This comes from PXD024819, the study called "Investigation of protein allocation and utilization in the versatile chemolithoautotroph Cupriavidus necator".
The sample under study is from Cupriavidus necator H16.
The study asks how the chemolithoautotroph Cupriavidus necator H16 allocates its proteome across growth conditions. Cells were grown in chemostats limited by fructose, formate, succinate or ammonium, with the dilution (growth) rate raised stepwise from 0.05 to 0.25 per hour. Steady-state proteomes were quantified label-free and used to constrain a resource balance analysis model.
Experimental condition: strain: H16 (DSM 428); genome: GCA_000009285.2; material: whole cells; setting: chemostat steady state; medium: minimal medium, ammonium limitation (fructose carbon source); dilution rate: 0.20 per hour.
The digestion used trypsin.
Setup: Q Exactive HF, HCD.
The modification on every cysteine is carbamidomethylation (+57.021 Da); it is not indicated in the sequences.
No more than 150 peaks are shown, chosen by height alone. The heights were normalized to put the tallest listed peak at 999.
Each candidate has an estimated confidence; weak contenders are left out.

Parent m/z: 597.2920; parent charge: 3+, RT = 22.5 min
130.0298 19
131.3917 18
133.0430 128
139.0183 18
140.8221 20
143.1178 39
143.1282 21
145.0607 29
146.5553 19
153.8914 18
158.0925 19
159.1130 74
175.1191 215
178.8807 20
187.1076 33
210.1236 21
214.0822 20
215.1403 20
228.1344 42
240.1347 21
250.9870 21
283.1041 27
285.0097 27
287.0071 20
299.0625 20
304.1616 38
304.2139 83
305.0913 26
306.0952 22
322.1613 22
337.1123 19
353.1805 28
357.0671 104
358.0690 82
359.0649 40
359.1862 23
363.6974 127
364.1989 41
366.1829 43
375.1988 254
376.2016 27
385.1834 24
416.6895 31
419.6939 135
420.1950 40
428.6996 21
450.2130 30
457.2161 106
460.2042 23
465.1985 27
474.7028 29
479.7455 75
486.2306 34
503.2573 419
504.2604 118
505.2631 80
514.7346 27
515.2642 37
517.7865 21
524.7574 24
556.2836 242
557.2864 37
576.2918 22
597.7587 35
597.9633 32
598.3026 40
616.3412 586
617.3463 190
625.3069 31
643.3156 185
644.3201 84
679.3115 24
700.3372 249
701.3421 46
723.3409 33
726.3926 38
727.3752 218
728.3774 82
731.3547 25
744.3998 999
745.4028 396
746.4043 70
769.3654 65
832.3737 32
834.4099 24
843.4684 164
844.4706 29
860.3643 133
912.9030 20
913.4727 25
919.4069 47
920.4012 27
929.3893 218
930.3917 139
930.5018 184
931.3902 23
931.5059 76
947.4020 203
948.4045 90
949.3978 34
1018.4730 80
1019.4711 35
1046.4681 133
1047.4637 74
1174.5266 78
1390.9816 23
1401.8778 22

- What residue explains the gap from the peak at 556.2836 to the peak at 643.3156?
  The distance between the peaks is 87.0320, which fits the residue mass of serine (S), 87.0320.

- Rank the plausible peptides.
  GRQDVSGCSVQLQAER [near certain, 99%]

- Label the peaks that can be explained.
  C(cam) immonium: 133.0430
int. SG: 145.0607
y1-NH3: 158.0925
int. VS-CO: 159.1130
y1: 175.1191
int. VS: 187.1076
int. VQ: 228.1344
y2: 304.1616
int. SGC: 305.0913
b6++: 322.1613
y6-H2O++: 363.6974
y6-H2O++ isotope: 364.1989
y3: 375.1988
y3 isotope: 376.2016
b4: 457.2161
b9-H2O++: 465.1985
y4-NH3: 486.2306
y4: 503.2573
y4 isotope: 504.2604
y4 2nd isotope: 505.2631
b10-H2O++: 514.7346
b5: 556.2836
b5 isotope: 557.2864
y5: 616.3412
y5 isotope: 617.3463
b6-H2O: 625.3069
b6: 643.3156
b6 isotope: 644.3201
b7: 700.3372
b7 isotope: 701.3421
y6-H2O: 726.3926
y6-NH3: 727.3752
y6-NH3 isotope: 728.3774
y6: 744.3998
y6 isotope: 745.4028
y6 2nd isotope: 746.4043
a8: 832.3737
y7: 843.4684
y7 isotope: 844.4706
b8: 860.3643
y8-NH3: 913.4727
a9: 919.4069
b9-H2O: 929.3893
b9-H2O isotope: 930.3917
y8: 930.5018
b9-H2O 2nd isotope: 931.3902
y8 isotope: 931.5059
b9: 947.4020
b9 isotope: 948.4045
a10: 1018.4730
a10 isotope: 1019.4711
b10: 1046.4681
b10 isotope: 1047.4637
b11: 1174.5266

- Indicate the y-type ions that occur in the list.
  y1, y2, y3, y4, y5, y6, y7 and y8.

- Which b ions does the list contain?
  b4, b5, b6, b7, b8, b9, b10 and b11.

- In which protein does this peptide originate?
  OsmC family protein (H16_A0481, Q0KEE0), residues 65 to 80.